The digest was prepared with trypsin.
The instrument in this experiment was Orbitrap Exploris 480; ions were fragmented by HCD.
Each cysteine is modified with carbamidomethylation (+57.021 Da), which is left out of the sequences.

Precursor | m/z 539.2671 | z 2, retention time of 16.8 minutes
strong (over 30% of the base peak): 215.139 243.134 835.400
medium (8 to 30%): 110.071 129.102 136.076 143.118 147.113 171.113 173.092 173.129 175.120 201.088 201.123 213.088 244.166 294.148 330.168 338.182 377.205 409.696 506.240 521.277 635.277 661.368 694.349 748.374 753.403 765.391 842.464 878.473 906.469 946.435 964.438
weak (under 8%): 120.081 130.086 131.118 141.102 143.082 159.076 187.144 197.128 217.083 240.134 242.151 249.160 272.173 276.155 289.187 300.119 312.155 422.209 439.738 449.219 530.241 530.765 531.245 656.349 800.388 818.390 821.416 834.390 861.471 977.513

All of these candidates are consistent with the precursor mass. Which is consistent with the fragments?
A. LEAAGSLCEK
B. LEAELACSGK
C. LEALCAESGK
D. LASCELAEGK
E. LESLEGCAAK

The answer is E. Totals of matched b and y ions: 5 for A, 4 for B, 4 for C, 2 for D and 10 for E.

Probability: 99%
Fragment ions: 129.102 = y1-H2O | 130.086 = y1-NH3 | 143.082 = internal-AA | 147.113 = y1 | 201.123 = y2-NH3 | 215.139 = a2 | 217.083 = internal-ES | 243.134 = b2 | 289.187 = y3 | 312.155 = b3-H2O | 330.168 = b3 | 409.696 = y8-NH3^2+ | 449.219 = y4 | 506.240 = y5 | 635.277 = y6 | 748.374 = y7 | 835.400 = y8 | 946.435 = y9-H2O | 964.438 = y9